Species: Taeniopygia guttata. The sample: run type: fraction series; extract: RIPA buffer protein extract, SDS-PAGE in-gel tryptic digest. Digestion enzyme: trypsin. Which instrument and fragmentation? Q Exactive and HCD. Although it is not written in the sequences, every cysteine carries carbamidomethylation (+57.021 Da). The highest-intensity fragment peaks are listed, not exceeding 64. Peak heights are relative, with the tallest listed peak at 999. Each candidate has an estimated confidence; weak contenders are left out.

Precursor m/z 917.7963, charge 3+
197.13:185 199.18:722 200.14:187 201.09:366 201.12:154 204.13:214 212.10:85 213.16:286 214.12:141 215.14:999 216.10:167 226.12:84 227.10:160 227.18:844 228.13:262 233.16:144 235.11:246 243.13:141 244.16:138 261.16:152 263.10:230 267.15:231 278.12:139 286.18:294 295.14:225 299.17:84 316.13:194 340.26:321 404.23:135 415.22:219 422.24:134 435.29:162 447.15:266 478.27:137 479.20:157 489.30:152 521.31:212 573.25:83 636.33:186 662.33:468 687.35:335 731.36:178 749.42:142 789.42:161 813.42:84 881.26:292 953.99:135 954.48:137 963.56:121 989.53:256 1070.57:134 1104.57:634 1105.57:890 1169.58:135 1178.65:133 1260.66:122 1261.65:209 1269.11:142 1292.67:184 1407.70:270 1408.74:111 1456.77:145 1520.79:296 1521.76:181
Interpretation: TIAEMDIASGEILDNSQTLLDVM[+15.9949]KK (secure, 99%)
Modified residues: oxidation on M23; Elemental formula: C116H199N29O43S2; Monoisotopic mass: 2750.3718 Da; Precursor mass error: -1.7 ppm; Observed mass: 2750.367 Da; Residues the ladder does not order: T1-I2, M5-I7, S9-I12, S16-Q17, T18-L19, M23-K25
Identified fragments:
197.13 185 b2-H2O
199.18 722 n/a
200.14 187 n/a
201.09 366 n/a
201.12 154 n/a
204.13 214 n/a
212.10 85 n/a
213.16 286 n/a
214.12 141 n/a
215.14 999 b2
216.10 167 int(ASG)
226.12 84 n/a
227.10 160 n/a
227.18 844 n/a
228.13 262 n/a
233.16 144 n/a
235.11 246 n/a
243.13 141 n/a
244.16 138 n/a
261.16 152 y4++
263.10 230 n/a
267.15 231 n/a
278.12 139 n/a
286.18 294 b3
295.14 225 n/a
299.17 84 n/a
316.13 194 n/a
340.26 321 n/a
404.23 135 n/a
415.22 219 b4
422.24 134 y3
435.29 162 n/a
447.15 266 int(AEMD)
478.27 137 n/a
479.20 157 n/a
489.30 152 n/a
521.31 212 y4
573.25 83 n/a
636.33 186 y5
662.33 468 n/a
687.35 335 n/a
731.36 178 n/a
749.42 142 y6
789.42 161 n/a
813.42 84 n/a
881.26 292 n/a
953.99 135 y17++
954.48 137 n/a
963.56 121 y8
989.53 256 y18++
1070.57 134 n/a
1104.57 634 n/a
1105.57 890 n/a
1169.58 135 n/a
1178.65 133 y10
1260.66 122 n/a
1261.65 209 n/a
1269.11 142 y23++
1292.67 184 y11
1407.70 270 y12
1408.74 111 n/a
1456.77 145 n/a
1520.79 296 y13
1521.76 181 n/a